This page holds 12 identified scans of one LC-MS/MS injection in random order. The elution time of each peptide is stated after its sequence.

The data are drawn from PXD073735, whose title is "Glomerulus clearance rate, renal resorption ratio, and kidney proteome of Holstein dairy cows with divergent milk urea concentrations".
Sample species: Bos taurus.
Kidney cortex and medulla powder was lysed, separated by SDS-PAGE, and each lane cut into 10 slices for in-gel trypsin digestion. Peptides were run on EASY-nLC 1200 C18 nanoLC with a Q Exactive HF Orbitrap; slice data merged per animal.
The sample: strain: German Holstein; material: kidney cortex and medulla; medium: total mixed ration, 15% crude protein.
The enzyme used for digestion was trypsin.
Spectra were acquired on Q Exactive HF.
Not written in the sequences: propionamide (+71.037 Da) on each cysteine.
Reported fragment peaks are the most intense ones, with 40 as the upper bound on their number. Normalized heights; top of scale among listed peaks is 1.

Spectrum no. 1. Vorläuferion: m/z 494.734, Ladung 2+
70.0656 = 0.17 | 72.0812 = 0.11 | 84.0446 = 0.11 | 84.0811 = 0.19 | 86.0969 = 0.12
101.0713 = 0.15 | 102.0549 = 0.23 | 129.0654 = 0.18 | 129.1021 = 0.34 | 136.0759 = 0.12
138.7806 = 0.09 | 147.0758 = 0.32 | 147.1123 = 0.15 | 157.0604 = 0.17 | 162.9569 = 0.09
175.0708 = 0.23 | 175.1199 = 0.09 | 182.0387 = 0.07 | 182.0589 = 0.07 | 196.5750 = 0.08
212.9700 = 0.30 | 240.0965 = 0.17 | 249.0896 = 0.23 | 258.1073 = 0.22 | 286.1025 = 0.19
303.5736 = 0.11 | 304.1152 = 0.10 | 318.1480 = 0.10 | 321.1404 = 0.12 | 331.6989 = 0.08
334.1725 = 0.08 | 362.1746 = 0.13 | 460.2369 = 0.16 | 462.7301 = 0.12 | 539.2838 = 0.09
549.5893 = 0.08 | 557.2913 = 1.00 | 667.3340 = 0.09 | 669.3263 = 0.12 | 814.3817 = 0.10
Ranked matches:
1) SSEQPPSEK (99%)
Assigned peaks: 70.0656 P immonium | 84.0446 E-H2O immonium | 84.0811 K-NH3 immonium | 101.0713 Q immonium | 102.0549 E immonium | 129.1021 y1-H2O | 147.0758 a2 | 147.1123 y1 | 157.0604 b2-H2O | 175.0708 b2 | 240.0965 EQ-H2O internal | 258.1073 EQ internal | 286.1025 b3-H2O | 304.1152 b3 | 334.1725 y6-H2O++ | 460.2369 y4 | 539.2838 y5-H2O | 557.2913 y5 | 667.3340 y6-H2O | 814.3817 y7
RT: 8.6 min

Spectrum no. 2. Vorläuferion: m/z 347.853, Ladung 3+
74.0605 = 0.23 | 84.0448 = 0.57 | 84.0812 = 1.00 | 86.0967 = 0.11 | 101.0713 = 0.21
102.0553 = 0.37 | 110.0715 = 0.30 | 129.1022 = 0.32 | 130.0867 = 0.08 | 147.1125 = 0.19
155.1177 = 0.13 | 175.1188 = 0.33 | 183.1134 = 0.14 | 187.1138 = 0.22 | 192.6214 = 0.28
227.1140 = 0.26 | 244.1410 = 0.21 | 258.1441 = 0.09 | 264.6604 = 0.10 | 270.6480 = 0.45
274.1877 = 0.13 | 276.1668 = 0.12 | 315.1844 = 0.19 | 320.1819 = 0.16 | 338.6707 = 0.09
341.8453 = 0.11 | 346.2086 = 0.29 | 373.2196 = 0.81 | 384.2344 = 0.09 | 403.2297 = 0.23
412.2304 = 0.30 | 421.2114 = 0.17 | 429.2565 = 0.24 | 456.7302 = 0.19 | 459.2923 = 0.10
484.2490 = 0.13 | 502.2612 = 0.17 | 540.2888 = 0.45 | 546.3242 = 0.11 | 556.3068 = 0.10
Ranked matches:
1) SRPAQEPTR (99%)
Assigned peaks: 74.0605 T immonium | 84.0448 E-H2O immonium | 101.0713 Q immonium | 102.0553 E immonium | 175.1188 y1 | 187.1138 y3++ | 227.1140 b2-NH3 | 244.1410 b2 | 270.6480 b5++ | 276.1668 y2 | 341.8453 parent-H2O+++ | 373.2196 y3 | 384.2344 a4 | 412.2304 b4 | 484.2490 y4-H2O | 502.2612 y4 | 540.2888 b5
RT: 8.0 min

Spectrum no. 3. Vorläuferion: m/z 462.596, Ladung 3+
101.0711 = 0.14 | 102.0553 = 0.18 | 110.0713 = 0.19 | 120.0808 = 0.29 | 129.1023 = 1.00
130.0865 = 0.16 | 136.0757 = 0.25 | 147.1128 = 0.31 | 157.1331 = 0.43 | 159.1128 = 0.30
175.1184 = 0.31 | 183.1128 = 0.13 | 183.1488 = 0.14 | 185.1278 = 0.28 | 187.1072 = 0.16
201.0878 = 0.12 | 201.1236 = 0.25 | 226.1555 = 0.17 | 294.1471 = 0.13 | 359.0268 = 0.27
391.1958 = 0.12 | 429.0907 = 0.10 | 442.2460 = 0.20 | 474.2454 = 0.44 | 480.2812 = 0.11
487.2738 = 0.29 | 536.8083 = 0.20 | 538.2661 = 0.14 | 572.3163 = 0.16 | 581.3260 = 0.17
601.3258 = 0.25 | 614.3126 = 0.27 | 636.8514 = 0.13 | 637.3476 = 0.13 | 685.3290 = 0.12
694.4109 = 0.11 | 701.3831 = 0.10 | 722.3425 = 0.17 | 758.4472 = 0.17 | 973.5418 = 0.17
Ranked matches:
1) LAEVSQNIDKLR (99%)
Assigned peaks: 101.0711 Q immonium | 102.0553 E immonium | 157.1331 a2 | 175.1184 y1 | 185.1278 b2 | 487.2738 y8++ | 536.8083 y9++ | 601.3258 y10++ | 636.8514 y11++ | 637.3476 y11++ 13C | 758.4472 y6 | 973.5418 y8
RT: 35.3 min

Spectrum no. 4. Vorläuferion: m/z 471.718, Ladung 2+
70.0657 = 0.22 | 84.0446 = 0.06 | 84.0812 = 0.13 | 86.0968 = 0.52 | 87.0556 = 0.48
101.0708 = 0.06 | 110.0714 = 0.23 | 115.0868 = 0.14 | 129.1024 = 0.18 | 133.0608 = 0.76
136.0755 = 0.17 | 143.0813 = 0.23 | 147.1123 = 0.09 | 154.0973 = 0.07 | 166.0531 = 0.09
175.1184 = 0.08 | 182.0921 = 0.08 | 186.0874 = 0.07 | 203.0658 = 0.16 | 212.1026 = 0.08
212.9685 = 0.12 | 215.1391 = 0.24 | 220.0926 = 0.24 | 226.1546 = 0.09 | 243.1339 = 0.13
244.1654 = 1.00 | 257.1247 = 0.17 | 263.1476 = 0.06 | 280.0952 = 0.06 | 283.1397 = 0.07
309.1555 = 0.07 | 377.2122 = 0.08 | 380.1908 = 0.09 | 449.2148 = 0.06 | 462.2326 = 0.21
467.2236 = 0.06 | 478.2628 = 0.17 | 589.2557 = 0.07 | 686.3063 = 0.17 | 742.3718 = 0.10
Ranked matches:
1) AANPPNASSN (99%)
Assigned peaks: 70.0657 P immonium | 87.0556 N immonium | 115.0868 a2 | 133.0608 y1 | 143.0813 b2 | 203.0658 y2-NH3 | 220.0926 y2 | 257.1247 b3 | 283.1397 ANP internal | 309.1555 NPP internal | 380.1908 ANPP internal | 467.2236 PPNAS internal | 589.2557 y6 | 686.3063 y7
RT: 10.0 min

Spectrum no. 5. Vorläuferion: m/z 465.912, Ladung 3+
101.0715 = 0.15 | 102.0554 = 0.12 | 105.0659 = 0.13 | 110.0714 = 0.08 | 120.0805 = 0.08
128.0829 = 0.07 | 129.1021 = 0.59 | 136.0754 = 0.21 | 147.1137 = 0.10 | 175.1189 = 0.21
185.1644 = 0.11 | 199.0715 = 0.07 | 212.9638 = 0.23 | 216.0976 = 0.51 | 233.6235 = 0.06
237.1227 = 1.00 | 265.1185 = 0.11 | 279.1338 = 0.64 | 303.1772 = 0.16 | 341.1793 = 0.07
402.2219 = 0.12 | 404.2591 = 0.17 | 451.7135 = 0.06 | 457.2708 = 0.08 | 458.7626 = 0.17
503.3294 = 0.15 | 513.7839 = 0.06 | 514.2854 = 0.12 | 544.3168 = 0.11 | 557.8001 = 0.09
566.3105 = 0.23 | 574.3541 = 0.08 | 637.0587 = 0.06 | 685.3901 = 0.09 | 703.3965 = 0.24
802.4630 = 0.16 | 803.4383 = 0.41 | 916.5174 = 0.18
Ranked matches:
1) TYSQIGNEVTKR (99%)
Assigned peaks: 101.0715 Q immonium | 102.0554 E immonium | 136.0754 Y immonium | 175.1189 y1 | 216.0976 SQ internal | 237.1227 a2 | 265.1185 b2 | 402.2219 y7++ | 404.2591 y3 | 458.7626 y8++ | 503.3294 y4 | 513.7839 y9-H2O++ | 514.2854 y9-NH3++ | 557.8001 y10-NH3++ | 566.3105 y10++ | 803.4383 y7 | 916.5174 y8
RT: 22.3 min

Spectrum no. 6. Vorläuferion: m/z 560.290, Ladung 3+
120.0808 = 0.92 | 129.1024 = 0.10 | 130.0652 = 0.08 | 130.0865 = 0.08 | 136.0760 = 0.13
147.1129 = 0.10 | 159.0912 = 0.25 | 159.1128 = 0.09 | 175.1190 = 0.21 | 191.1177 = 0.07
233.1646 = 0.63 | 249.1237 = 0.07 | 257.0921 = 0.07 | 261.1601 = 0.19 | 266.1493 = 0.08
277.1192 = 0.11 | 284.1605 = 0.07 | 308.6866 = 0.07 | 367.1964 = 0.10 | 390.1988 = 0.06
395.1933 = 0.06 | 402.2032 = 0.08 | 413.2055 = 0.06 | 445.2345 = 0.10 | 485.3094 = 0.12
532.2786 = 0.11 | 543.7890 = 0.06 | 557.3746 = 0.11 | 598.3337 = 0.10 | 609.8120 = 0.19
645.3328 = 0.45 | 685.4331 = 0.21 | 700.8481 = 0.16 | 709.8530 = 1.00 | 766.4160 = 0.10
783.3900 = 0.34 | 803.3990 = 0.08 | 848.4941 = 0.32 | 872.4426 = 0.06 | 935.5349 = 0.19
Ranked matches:
1) LFEASIETGDRVWR (99%)
Assigned peaks: 120.0808 F immonium | 159.0912 W immonium | 175.1190 y1 | 233.1646 a2 | 249.1237 FE-CO internal | 261.1601 b2 | 277.1192 FE internal | 308.6866 y4++ | 390.1988 b3 | 445.2345 y7++ | 609.8120 y10++ | 645.3328 y11++ | 700.8481 y12-H2O++ | 709.8530 y12++ | 783.3900 y13++ | 872.4426 y7-NH3
RT: 54.6 min

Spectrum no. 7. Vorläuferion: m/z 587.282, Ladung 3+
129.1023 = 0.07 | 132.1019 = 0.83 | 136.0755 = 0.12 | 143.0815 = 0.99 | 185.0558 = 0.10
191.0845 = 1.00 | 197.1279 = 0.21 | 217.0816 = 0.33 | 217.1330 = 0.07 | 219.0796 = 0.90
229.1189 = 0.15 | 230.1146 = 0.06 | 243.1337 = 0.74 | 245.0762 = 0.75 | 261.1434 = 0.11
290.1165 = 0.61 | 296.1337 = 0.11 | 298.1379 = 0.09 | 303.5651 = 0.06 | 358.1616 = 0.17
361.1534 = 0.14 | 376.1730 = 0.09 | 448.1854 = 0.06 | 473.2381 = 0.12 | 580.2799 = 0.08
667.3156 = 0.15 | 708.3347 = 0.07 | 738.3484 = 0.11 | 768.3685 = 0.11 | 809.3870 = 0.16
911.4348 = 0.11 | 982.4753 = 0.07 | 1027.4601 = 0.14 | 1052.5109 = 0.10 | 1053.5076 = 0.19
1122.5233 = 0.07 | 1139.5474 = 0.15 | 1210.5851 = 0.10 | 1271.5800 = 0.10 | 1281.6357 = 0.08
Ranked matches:
1) SMAASGNLGHTPFIDEL (99%)
Assigned peaks: 132.1019 y1 | 143.0815 AA internal | 191.0845 a2 | 217.0816 DE-CO internal | 219.0796 b2 | 229.1189 ID internal | 230.1146 AAS internal | 243.1337 y2-H2O | 245.0762 DE internal | 261.1434 y2 | 290.1165 b3 | 296.1337 GHT internal | 358.1616 y3-H2O | 361.1534 b4 | 376.1730 y3 | 448.1854 b5 | 473.2381 PFID internal | 1027.4601 b11 | 1271.5800 b13
RT: 64.9 min

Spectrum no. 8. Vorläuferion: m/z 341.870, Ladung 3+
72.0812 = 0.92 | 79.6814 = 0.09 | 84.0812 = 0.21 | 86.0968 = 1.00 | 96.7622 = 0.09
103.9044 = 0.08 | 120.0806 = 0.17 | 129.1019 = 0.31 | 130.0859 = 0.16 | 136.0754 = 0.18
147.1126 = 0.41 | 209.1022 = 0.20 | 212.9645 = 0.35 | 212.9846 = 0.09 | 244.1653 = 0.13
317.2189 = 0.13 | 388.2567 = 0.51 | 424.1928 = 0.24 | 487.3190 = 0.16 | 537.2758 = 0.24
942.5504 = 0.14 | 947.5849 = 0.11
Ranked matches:
1) AHSQLVAGIK (99%)
Assigned peaks: 72.0812 V immonium | 84.0812 K-NH3 immonium | 86.0968 L/I immonium | 129.1019 y1-H2O | 130.0859 y1-NH3 | 147.1126 y1 | 209.1022 b2 | 244.1653 y5++ | 317.2189 y3 | 388.2567 y4 | 424.1928 b4 | 487.3190 y5 | 537.2758 b5
RT: 19.9 min

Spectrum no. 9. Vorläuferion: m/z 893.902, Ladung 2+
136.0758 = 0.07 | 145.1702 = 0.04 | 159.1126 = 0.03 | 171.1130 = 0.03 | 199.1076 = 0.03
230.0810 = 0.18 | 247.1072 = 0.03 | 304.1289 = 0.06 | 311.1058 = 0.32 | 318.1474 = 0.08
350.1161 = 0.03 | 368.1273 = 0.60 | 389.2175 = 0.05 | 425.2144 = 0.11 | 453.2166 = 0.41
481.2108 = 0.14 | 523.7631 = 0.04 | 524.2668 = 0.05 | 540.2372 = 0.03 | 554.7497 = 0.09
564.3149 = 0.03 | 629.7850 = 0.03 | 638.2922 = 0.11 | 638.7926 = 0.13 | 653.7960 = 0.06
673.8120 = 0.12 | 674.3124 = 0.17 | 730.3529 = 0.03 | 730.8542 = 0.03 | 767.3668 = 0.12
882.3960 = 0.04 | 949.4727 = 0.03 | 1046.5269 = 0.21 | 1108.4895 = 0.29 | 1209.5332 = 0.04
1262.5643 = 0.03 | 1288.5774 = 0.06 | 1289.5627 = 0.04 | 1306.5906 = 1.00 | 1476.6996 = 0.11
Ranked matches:
1) YM[+15.9949]GLPTPEDNLDSYR (99%)
Assigned peaks: 136.0758 Y immonium | 171.1130 GL internal | 199.1076 PT internal | 247.1072 b2-CH4SO | 304.1289 b3-CH4SO | 311.1058 b2 | 318.1474 M[+15.9949]GL internal | 350.1161 b3-H2O | 368.1273 b3 | 425.2144 y3 | 453.2166 a4 | 481.2108 b4 | 540.2372 y4 | 554.7497 y9++ | 653.7960 y11++ | 767.3668 y6 | 882.3960 y7 | 1108.4895 y9 | 1209.5332 y10 | 1288.5774 y11-H2O | 1289.5627 y11-NH3 | 1306.5906 y11 | 1476.6996 y13
RT: 53.7 min

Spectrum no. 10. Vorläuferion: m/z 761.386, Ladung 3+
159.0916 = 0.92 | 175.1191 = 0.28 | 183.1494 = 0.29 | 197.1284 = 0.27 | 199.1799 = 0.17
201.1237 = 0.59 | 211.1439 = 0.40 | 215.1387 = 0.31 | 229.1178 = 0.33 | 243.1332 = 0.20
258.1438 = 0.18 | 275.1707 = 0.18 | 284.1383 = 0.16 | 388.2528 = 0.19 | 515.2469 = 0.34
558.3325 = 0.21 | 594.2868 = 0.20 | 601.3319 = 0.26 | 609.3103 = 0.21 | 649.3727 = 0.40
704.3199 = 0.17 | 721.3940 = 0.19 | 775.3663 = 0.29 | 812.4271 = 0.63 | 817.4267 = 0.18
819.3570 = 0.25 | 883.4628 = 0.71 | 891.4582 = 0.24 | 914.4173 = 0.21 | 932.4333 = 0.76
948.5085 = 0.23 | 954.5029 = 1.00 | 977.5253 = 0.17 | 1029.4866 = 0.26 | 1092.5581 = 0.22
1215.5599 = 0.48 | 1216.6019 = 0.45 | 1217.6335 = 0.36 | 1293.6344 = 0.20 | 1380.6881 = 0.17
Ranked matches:
1) LPYNITDDPWLAAYNFLQK (99%)
Assigned peaks: 159.0916 W immonium | 183.1494 a2 | 197.1284 IT-H2O internal | 211.1439 b2 | 215.1387 IT internal | 258.1438 y2-NH3 | 275.1707 y2 | 284.1383 PW internal | 388.2528 y3 | 601.3319 b5 | 704.3199 PYNITD internal | 812.4271 y6 | 883.4628 y7 | 914.4173 b8-H2O | 932.4333 b8 | 954.5029 y8 | 1029.4866 b9 | 1215.5599 b10
RT: 81.9 min

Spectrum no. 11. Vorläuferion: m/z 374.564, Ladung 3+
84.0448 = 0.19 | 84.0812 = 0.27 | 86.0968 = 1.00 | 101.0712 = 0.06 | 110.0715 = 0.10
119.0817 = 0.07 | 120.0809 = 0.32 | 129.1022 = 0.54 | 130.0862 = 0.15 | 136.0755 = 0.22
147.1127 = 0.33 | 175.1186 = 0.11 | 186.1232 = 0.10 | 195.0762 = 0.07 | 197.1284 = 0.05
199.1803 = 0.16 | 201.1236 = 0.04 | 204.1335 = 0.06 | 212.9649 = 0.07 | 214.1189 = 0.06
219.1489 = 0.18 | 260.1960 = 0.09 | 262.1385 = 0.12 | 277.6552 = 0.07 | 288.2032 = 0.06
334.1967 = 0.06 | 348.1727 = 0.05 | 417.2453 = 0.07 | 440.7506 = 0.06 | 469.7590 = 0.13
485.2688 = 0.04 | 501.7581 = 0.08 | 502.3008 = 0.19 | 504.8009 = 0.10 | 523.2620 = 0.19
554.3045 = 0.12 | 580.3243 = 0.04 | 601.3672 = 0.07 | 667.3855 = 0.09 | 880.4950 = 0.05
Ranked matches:
1) IKNVIHELR (99%)
Assigned peaks: 84.0448 E-H2O immonium | 84.0812 K-NH3 immonium | 86.0968 L/I immonium | 110.0715 H immonium | 175.1186 y1 | 219.1489 b4-H2O++ | 277.6552 y4++ | 288.2032 y2 | 334.1967 y5++ | 417.2453 y3 | 440.7506 y7++ | 504.8009 y8++ | 554.3045 y4 | 667.3855 y5 | 880.4950 y7
RT: 20.8 min

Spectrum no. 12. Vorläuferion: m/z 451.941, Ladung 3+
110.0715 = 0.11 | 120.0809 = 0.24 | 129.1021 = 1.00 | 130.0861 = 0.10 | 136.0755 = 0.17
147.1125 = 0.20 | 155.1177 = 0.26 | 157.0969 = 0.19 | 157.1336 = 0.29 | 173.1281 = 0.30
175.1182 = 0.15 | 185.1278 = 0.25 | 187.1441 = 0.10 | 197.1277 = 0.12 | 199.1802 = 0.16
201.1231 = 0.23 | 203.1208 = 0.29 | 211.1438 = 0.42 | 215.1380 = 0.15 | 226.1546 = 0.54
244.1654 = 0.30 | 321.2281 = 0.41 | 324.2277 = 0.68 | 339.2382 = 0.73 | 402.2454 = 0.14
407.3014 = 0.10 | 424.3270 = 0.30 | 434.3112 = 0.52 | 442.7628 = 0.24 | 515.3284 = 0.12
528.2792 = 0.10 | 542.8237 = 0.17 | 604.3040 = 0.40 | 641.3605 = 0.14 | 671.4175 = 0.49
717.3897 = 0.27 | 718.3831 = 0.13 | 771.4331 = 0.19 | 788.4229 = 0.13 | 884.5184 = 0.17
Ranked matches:
1) GVITVLGQDKVPK (99%)
Assigned peaks: 129.1021 a2 | 130.0861 y1-NH3 | 147.1125 y1 | 157.0969 b2 | 226.1546 y2-H2O | 244.1654 y2 | 442.7628 y8++ | 542.8237 y10++ | 771.4331 y7 | 884.5184 y8
RT: 40.7 min